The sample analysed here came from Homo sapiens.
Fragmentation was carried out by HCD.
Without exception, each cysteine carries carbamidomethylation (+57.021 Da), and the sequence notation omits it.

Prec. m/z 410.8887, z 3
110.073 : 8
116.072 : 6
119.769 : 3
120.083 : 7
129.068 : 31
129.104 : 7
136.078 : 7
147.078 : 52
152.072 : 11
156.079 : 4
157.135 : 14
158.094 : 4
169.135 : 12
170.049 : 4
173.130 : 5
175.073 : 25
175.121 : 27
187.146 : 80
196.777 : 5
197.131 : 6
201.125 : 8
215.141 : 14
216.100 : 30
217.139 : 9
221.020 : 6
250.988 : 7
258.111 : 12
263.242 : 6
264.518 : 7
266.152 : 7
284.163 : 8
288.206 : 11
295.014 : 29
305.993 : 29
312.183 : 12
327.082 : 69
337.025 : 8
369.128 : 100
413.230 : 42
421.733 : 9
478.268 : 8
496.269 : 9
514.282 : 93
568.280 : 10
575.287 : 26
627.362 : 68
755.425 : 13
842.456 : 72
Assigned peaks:
- y1 +R, 175.121
- y2 +H, 312.183
- y3 +T, 413.230
- y4 +T, 514.282
- y5 +L, 627.362
- y6 +Q, 755.425
- y7 +S, 842.456
- y7++, 421.733
- y8++ +L, 478.268
- b2 +SS, 175.073
- y1-NH3, 158.094
- y4-H2O, 496.269
- b3-H2O, 258.111
- a2, 147.078
- int LS-CO, 173.130
- int TL-CO, 187.146
- int TL-H2O, 197.131
- int LS, 201.125
- int TL, 215.141
- int SQ, 216.100
- imm H, 110.073
Ranking:
1. SSTLSQLTTHR: 99%
Modified residues: none | Molecular formula: C50H87N17O19 | Theoretical neutral mass: 1229.6364 Da | Precursor mass error: +6.4 ppm | Taxon: Homo sapiens | Observed mass: 1229.644 Da | Residues whose order the peaks leave open: none